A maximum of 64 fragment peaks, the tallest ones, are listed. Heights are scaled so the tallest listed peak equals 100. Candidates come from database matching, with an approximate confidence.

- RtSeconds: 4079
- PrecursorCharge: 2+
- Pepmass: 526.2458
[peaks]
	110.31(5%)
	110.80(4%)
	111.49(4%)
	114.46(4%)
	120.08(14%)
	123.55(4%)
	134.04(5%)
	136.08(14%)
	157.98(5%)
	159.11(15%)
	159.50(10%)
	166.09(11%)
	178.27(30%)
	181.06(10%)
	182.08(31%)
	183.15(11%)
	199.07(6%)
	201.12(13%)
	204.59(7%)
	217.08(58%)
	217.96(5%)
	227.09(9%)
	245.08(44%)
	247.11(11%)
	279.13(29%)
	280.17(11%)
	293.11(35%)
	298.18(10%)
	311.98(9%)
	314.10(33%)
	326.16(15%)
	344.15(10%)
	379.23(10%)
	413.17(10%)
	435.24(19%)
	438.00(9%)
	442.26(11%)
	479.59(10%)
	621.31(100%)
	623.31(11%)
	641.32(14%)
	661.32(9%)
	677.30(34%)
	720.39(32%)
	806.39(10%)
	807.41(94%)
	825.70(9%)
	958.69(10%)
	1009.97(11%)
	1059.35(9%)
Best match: DESVWRPY
Confidence: secure
Mass error: -0.0 ppm
Intensity explained: 52%
Backbone bonds with an ion: 6 of 7
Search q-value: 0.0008
Protein: Runt-related transcription factor 2 (RUNX2, Q13950)
Location: 514-521
Organism: Homo sapiens
Order taken from the database: D1-E2
Annotated peaks: 182.08 (y1) | 279.13 (y2) | 435.24 (y3) | 621.31 (y4) | 720.39 (y5) | 807.41 (y6) | 245.08 (b2) | 314.10 (b3-18) | 217.08 (a2) | 442.26 (int(VWR)) | 136.08 (imm. Y)

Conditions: In terms of species, the sample is from Homo sapiens. Cell lysis, HLA class I capture with W6/32 or HLA-DR capture with L243 on Protein A Sepharose, acetic acid elution, MWCO filtration, C18 StageTip desalting; nanoLC-MS/MS on in-house C18 columns, Orbitrap Elite (patients) or Fusion Lumos (cell lines). Recorded for this sample: clinical group: acute myeloid leukemia; extract: HLA-bound peptides (immunoprecipitation). The experiment did not involve protease digestion of the sample. Fragmentation: HCD.